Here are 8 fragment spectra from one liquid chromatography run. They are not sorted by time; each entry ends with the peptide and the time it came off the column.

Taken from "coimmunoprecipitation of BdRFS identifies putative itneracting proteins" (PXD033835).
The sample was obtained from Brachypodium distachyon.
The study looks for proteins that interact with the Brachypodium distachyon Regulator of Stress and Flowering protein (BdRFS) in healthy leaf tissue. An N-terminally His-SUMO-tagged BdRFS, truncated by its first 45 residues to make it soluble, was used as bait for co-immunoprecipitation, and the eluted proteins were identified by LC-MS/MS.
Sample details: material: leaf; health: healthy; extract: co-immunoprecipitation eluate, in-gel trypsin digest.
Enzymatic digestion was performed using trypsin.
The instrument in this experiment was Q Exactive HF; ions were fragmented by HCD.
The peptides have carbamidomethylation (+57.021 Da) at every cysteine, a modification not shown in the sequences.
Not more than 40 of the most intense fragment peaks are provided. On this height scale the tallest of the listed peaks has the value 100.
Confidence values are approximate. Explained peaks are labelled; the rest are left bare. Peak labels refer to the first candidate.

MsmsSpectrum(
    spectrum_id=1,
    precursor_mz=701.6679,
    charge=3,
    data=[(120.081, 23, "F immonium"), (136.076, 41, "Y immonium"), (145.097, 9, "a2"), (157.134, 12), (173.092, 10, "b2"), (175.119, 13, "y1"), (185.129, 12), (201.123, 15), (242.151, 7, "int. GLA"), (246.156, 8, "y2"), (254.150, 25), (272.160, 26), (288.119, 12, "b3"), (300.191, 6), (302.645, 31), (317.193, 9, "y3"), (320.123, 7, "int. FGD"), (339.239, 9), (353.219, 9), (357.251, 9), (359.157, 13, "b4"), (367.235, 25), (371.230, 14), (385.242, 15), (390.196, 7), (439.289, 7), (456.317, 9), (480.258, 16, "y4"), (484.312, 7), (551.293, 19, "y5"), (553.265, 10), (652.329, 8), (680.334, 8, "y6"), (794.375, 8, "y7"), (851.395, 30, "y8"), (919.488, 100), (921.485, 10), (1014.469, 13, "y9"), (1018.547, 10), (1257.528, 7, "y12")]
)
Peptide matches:
* TADAVGLAFGDAYGNEAYAAR (secure, 99%)
Recorded at 24.2 min

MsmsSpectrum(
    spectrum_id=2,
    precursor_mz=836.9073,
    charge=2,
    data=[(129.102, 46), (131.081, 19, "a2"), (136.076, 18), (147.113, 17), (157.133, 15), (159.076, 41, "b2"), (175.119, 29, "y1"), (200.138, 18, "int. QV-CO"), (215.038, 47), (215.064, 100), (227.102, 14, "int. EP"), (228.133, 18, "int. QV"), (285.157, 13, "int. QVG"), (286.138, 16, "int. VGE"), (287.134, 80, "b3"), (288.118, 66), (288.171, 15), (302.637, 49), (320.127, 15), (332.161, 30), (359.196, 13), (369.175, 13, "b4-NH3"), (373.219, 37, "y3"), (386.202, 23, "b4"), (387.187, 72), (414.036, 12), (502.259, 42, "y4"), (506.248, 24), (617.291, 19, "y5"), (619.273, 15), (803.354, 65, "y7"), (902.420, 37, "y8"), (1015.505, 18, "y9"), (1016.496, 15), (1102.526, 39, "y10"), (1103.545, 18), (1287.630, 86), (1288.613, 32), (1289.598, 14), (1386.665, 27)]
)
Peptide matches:
* SAQVGQSLVGEDEPTR (probable, 90%)
Recorded at 12.2 min

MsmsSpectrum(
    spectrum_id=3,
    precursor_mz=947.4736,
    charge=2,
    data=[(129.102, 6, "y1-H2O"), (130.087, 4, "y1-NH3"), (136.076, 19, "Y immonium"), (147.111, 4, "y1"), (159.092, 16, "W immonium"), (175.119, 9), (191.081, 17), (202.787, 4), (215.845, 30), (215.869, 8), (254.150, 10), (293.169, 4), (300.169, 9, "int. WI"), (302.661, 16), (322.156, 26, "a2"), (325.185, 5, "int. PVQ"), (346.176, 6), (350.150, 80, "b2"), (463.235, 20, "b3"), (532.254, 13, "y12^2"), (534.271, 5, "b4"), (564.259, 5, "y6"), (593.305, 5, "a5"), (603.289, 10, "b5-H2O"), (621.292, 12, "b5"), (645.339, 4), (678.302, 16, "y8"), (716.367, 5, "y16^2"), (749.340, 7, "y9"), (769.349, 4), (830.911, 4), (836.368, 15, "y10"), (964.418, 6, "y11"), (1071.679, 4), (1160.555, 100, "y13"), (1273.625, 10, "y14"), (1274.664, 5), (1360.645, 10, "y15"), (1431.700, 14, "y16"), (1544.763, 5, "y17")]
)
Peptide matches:
* YWIASLPVQSAGGGDSSAK (secure, 99%)
Recorded at 23.8 min

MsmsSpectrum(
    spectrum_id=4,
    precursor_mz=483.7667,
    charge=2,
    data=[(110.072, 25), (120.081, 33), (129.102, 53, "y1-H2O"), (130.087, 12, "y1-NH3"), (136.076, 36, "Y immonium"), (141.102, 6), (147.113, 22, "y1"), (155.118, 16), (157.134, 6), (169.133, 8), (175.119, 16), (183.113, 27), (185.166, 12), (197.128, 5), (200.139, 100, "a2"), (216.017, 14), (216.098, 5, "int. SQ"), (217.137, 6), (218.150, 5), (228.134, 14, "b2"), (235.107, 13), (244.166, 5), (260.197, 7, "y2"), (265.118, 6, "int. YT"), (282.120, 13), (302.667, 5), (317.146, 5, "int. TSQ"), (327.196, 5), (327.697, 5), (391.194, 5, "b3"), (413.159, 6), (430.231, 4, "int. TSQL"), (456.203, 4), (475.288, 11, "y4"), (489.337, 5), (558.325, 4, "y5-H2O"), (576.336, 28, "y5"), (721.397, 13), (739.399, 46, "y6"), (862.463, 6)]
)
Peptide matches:
* NLYTSQLK (secure, 99%)
Recorded at 10.0 min

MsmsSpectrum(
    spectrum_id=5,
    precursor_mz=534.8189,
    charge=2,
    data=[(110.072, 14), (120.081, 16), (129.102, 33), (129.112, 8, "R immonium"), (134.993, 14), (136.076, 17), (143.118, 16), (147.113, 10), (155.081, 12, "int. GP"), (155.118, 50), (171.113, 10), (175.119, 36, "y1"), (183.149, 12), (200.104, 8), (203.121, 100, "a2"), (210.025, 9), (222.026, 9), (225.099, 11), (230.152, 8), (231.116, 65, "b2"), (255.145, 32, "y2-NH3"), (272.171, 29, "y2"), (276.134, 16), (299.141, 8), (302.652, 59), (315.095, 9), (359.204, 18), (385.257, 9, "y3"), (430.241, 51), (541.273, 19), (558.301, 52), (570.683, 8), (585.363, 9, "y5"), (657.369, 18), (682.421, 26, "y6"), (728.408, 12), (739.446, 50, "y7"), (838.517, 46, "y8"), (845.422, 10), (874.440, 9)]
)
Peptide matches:
* VMVGPTVLPR (secure, 99%)
Recorded at 19.3 min

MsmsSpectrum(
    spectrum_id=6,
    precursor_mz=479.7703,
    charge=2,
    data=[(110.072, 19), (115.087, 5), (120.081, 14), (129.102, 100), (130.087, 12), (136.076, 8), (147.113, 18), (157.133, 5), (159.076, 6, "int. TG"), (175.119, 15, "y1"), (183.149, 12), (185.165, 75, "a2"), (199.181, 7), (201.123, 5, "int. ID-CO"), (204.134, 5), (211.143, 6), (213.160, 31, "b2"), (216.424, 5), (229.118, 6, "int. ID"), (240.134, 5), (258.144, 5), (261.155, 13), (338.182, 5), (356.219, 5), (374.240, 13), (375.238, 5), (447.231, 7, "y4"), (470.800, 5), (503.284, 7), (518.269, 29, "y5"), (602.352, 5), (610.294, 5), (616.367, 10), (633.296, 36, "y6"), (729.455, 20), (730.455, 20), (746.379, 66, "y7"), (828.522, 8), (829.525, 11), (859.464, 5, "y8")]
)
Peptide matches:
* VIIDANTGR (secure, 99%)
Recorded at 9.2 min

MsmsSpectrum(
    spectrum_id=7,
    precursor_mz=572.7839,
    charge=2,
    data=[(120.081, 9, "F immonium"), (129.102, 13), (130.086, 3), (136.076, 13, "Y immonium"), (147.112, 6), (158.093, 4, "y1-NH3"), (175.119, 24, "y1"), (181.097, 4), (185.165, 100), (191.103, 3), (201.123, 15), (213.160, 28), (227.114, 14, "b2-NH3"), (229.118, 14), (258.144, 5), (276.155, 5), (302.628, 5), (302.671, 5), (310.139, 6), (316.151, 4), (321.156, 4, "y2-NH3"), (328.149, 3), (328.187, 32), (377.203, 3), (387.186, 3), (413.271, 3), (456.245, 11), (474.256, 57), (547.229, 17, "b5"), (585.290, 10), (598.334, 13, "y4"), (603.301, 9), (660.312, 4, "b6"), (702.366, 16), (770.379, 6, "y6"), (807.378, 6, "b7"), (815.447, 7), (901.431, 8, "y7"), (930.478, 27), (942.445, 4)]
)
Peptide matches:
* SRMGDLFYR (secure, 99%)
Recorded at 16.1 min

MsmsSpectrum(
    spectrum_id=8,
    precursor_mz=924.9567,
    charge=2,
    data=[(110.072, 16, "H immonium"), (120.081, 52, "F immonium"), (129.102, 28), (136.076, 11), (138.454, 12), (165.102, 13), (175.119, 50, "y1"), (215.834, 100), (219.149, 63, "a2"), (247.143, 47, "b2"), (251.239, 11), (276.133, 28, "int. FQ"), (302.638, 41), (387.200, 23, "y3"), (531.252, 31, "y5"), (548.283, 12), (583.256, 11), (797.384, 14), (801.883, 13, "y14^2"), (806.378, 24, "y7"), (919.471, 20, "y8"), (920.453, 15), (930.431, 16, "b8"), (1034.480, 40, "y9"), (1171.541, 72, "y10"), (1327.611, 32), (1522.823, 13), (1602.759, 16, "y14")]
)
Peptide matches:
* FVFQGVHDIFQGSPDR (secure, 99%)
Recorded at 24.8 min